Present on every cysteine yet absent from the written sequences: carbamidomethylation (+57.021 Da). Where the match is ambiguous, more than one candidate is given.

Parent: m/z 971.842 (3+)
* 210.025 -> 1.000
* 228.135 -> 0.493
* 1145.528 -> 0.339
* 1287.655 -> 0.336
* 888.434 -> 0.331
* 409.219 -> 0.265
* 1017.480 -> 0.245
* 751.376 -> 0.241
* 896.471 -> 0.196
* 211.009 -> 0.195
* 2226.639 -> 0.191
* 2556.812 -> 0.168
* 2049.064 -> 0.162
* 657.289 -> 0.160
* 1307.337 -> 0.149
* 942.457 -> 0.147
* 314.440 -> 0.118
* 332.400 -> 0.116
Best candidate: LNLTNTEGTKEKLAAAIQEHVQDAYR
Reliability: 60%
Measured neutral mass: 2912.504 Da
Labelled peaks: y3 (409.22); y6 (751.38); y7 (888.43); y8 (1017.48); y9 (1145.53); b2 (228.14)

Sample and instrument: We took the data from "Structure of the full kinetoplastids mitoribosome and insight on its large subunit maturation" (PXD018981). The study covers Leishmania tarentolae and Trypanosoma cruzi cruzi. The digesting enzyme was trypsin. The mass spectrometer was Q Exactive.